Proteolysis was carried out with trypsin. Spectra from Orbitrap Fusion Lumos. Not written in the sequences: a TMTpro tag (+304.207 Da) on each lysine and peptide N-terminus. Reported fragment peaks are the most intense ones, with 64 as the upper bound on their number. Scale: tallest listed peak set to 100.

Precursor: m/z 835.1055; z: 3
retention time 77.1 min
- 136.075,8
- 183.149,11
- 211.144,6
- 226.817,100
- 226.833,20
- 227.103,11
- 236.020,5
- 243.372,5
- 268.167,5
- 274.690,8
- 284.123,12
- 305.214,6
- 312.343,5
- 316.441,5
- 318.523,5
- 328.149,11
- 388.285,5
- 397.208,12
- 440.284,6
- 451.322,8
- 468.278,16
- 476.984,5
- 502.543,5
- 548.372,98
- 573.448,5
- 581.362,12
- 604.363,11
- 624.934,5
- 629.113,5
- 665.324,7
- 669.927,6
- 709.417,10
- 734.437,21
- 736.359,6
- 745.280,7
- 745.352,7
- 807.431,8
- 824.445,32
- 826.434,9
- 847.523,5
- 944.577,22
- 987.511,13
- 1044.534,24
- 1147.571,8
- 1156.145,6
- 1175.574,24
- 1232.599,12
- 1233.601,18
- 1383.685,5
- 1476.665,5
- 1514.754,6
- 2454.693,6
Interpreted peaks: {"y1": 451.322, "y2": 548.372, "y2(2+)": 274.690, "y4": 734.437, "y5": 847.523, "y6": 944.577, "b1": 468.278, "b2": 581.362, "b3": 709.417, "b4": 824.445, "b5": 987.511, "b6": 1044.534, "b7": 1175.574, "b8": 1232.599, "a1": 440.284, "a7": 1147.571, "internal PL-CO": 183.149, "internal PL": 211.144, "internal PE": 227.103, "internal PLG": 268.167, "internal GPE": 284.123, "internal PET": 328.149, "internal PLGE": 397.208, "imm. Y": 136.075, "cleaved tag": 305.214}
ID: YLQDYGMGPETPLGEPK
Reliability: 99%
Modifications: only the fixed ones; Mass error: -0.6 ppm; Residues the ladder does not order: P9-T11, G14-E15